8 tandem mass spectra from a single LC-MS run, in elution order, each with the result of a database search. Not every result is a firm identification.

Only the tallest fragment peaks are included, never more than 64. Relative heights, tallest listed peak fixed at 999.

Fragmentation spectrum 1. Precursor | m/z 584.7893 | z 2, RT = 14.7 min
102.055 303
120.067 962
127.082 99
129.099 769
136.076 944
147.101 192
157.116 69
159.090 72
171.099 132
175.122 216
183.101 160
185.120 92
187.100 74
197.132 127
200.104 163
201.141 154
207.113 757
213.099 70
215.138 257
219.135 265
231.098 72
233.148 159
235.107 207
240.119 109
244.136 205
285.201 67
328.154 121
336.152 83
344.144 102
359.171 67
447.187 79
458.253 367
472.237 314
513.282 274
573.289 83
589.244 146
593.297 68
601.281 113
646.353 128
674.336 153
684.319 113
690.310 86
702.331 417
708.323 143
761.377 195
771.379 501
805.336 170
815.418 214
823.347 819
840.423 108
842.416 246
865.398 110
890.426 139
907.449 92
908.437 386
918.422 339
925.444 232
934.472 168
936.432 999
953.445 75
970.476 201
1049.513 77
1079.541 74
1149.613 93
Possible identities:
  AYTEKDDLIT | 0.99
Fragment annotation: 936.432 [b8], 120.067 [y1], 136.076 [imm Y], 823.347 [b7], 207.113 [a2], 908.437 [a8], 918.422 [b8-H2O], 472.237 [internal KDDL], 102.055 [y1-H2O], 215.138 [y2-H2O], 815.418 [y7-H2O], 235.107 [b2], 805.336 [b7-H2O], 934.472 [y8], 233.148 [y2], 708.323 [b6], 344.144 [internal DDL], 690.310 [b6-H2O], 336.152 [b3], 447.187 [b4-H2O], 1049.513 [b9], 1079.541 [y9-H2O], 231.098 [internal TE], 593.297 [b5]

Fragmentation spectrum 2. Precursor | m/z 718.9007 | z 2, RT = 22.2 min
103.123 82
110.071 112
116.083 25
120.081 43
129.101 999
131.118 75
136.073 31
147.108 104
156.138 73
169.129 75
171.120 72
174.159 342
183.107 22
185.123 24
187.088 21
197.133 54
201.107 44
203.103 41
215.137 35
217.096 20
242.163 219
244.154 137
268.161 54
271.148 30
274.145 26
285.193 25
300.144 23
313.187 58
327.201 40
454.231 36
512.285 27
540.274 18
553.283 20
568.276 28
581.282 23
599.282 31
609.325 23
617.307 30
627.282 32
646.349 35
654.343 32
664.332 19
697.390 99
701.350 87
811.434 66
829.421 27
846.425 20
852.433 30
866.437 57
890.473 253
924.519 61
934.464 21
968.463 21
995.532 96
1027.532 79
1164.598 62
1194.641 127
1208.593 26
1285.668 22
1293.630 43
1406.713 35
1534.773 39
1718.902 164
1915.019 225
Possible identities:
  LQAQALNPAEGVPK as its M+1 isotope | 0.80
Fragment annotation: 129.101 [y1-H2O], 890.473 [b9-NH3], 1194.641 [y12], 697.390 [y7], 811.434 [y8], 924.519 [y9], 313.187 [b3], 512.285 [b5], 285.193 [a3]

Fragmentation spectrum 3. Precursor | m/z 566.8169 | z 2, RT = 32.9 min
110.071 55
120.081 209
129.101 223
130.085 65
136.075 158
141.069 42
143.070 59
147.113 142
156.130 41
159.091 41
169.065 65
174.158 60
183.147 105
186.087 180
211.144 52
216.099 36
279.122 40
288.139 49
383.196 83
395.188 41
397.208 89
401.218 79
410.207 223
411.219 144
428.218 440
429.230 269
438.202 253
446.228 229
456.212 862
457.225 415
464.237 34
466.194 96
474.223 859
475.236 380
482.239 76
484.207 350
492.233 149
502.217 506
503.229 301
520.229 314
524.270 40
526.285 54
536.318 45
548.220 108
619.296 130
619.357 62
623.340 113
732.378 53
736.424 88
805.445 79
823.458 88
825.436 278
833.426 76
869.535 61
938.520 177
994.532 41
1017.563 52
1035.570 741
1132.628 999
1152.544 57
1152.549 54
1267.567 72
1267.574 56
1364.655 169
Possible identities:
  PPLSEVISYK | 0.99
Fragment annotation: 1132.628 [p], 1035.570 [y9], 825.436 [y7], 129.101 [y1-H2O], 938.520 [y8], 136.075 [imm Y], 147.113 [y1], 623.340 [b6], 397.208 [y3], 823.458 [b8], 736.424 [b7], 805.445 [b8-H2O], 130.085 [y1-NH3], 1017.563 [y9-H2O], 524.270 [b5]

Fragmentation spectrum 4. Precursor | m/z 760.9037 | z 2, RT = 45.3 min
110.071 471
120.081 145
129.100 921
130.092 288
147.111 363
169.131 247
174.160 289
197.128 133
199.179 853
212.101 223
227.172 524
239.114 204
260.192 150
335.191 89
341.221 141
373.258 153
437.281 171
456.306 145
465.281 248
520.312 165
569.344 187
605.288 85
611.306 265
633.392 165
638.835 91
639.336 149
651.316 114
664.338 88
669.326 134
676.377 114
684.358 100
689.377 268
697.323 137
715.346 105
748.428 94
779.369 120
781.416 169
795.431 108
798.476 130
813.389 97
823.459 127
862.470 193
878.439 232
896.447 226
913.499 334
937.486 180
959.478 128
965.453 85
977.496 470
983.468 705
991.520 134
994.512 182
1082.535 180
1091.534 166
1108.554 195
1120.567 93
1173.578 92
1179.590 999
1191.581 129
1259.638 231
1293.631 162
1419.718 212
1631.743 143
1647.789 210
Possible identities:
  LLNPVSDAVFESTK as its M+1 isotope | 0.99
Fragment annotation: 1179.590 [y11], 199.179 [a2], 983.468 [y9], 227.172 [b2], 147.111 [y1], 611.306 [y5], 878.439 [y8-H2O], 896.447 [y8], 1082.535 [y10], 781.416 [y7], 520.312 [b5-NH3], 1293.631 [y12], 120.081 [imm F], 341.221 [b3], 335.191 [y3], 965.453 [y9-H2O]

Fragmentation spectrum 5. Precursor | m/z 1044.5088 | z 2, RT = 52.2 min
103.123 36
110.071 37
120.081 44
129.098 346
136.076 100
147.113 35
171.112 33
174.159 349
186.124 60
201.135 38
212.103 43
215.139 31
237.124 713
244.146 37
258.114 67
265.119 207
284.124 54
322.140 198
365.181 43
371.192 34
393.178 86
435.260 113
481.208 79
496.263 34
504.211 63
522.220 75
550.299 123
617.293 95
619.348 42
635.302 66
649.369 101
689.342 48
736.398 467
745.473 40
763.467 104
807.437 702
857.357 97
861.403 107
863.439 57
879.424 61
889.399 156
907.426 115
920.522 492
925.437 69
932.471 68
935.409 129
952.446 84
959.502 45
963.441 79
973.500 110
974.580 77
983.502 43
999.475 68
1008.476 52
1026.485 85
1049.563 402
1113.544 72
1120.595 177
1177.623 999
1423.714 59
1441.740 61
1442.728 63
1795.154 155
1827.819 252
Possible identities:
  TYGAELASVDFLRASEEAR as its M+3 isotope | 0.55
Fragment annotation: 237.124 [a2], 265.119 [b2], 322.140 [b3], 136.076 [imm Y], 617.293 [b6-H2O], 393.178 [b4], 522.220 [b5], 635.302 [b6], 504.211 [b5-H2O], 1423.714 [b13], 120.081 [imm F], 365.181 [a4]

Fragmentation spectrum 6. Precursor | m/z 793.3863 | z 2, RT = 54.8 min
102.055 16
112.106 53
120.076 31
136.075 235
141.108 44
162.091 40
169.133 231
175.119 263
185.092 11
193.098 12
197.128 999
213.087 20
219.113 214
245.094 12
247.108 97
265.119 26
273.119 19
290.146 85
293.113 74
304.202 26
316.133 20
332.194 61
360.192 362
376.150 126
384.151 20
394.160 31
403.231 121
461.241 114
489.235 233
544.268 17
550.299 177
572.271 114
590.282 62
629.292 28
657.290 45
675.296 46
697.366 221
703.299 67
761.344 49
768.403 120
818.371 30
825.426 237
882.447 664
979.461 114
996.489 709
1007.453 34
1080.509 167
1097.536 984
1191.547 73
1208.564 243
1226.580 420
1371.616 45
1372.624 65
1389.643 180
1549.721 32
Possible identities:
  (+26)-LGYETNGGAFFLDR | 0.90
Fragment annotation: 197.128 [b2], 1097.536 [y10], 996.489 [y9], 882.447 [y8], 1226.580 [y11], 360.192 [b3], 175.119 [y1], 1208.564 [y11-H2O], 825.426 [y7], 136.075 [imm Y], 489.235 [b4], 169.133 [a2], 697.366 [y5], 219.113 [internal AF], 1389.643 [y12], 550.299 [y4], 1080.509 [y10-NH3], 376.150 [internal YET-H2O], 403.231 [y3], 768.403 [y6], 461.241 [a4], 979.461 [y9-NH3], 572.271 [b5-H2O], 290.146 [y2], 293.113 [internal YE], 1372.624 [y12-NH3], 590.282 [b5], 332.194 [a3], 761.344 [b7], 394.160 [internal YET], 818.371 [b8], 265.119 [internal YE-CO], 273.119 [y2-NH3], 102.055 [imm E]

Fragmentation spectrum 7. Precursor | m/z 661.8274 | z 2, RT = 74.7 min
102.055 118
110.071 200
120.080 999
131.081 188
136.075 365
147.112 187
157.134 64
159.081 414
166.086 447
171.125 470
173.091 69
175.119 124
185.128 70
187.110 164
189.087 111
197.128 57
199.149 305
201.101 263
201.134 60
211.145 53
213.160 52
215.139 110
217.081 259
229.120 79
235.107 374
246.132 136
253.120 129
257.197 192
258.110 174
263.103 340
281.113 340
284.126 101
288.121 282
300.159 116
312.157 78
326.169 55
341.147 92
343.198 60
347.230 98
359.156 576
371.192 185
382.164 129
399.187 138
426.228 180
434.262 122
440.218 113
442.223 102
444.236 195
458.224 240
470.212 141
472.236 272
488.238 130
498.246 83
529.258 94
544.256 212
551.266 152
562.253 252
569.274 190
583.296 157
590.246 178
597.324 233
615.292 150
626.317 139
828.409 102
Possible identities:
  SAEAVLGEALTDF | 0.99
Fragment annotation: 120.080 [imm F], 359.156 [b4], 166.086 [y1], 281.113 [y2], 263.103 [y2-H2O], 288.121 [b3], 458.224 [b5], 131.081 [a2], 371.192 [internal AEAV], 258.110 [internal GEA], 382.164 [y3], 102.055 [imm E], 440.218 [b5-H2O], 828.409 [b9], 341.147 [b4-H2O]

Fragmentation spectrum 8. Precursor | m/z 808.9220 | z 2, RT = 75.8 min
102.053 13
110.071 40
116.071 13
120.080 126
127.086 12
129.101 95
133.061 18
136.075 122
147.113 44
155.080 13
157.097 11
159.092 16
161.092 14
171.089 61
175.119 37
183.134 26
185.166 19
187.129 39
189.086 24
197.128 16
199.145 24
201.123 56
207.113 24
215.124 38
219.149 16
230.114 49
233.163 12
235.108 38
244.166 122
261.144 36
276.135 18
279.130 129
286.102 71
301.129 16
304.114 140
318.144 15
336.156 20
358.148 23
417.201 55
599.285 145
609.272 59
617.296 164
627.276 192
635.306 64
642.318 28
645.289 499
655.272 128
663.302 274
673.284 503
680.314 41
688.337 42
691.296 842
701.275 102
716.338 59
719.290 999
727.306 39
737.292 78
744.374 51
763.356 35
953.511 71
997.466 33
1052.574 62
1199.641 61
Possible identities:
  STDLFVTFQSFVPK as its M+1 isotope | 0.85
Fragment annotation: 304.114 [b3], 120.080 [imm F], 244.166 [y2], 129.101 [y1-H2O], 953.511 [y8], 286.102 [b3-H2O], 1052.574 [y9], 1199.641 [y10], 417.201 [b4], 147.113 [y1], 189.086 [b2], 161.092 [a2]

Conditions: Digestion of the proteins employed trypsin.